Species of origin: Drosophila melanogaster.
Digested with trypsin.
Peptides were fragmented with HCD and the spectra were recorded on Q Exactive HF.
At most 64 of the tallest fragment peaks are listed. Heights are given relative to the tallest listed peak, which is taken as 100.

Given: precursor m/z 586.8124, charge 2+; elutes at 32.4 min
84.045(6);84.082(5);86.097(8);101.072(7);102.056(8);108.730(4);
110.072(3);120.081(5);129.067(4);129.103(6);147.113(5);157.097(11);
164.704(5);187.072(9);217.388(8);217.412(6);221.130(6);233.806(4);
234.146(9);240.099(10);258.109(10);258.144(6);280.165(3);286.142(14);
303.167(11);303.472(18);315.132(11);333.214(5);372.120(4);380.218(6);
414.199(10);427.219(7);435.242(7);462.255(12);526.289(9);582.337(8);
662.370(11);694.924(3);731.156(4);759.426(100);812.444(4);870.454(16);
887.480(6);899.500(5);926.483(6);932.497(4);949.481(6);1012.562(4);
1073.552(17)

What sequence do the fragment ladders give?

Precursor: m/z 586.8124; charge: 2+; neutral mass: 1171.610 Da.

Starting from water plus a proton (19.018), the y series reads from the C-terminus:
y1 147.113: +128.095 = K
y2 234.146: +87.033 = S
y3 333.214: +99.068 = V
y4 462.255: +129.041 = E
y6 662.370: +200.115 = a gap that could be L/I + S, or T + V
y7 759.426: +97.056 = P
y8 887.480: +128.054 = Q
y? 1073.552: +186.072 = a gap that could be W, or A + D, or E + G
Difference between MH+ and the last y ion: 99.07 = V

Stepping through the b ions from the N-terminus, beginning from a proton (1.007):
b? 157.097: +156.090 = a gap that could be R, or G + V
b? 286.142: +129.045 = E
b? 414.199: +128.057 = Q

Joining the ladders at b 157.097 and y 1073.552: 57.02 = G

Combined: VGEQP[200.115 Da]EVSK. These steps give only the mass of each gap.

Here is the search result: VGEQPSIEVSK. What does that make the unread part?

SI accounts for the 200.115 gap (calc. 200.116).
Its calculated mass is 1171.608 Da, and the precursor gives 1171.610.

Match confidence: 0.99
Peak assignments:
- y7, 759.426
- y10, 1073.552
- y8-NH3, 870.454
- b3, 286.142
- y4, 462.255
- b2, 157.097
- y6, 662.370
- internal GEQ, 315.132
- internal EQ-H2O, 240.099
- b4, 414.199
- internal EQ, 258.109
- y2, 234.146
- internal PSIEV, 526.289
- internal GE, 187.072
- imm. L/I, 86.097
- imm. E, 102.056
- imm. Q, 101.072
- internal PSIE, 427.219
- y8-H2O++, 435.242
- y8, 887.480
- a3, 258.144
- a2, 129.103
- imm. E-H2O, 84.045
- y7++, 380.218
- y1, 147.113
- imm. K-NH3, 84.082
- y3, 333.214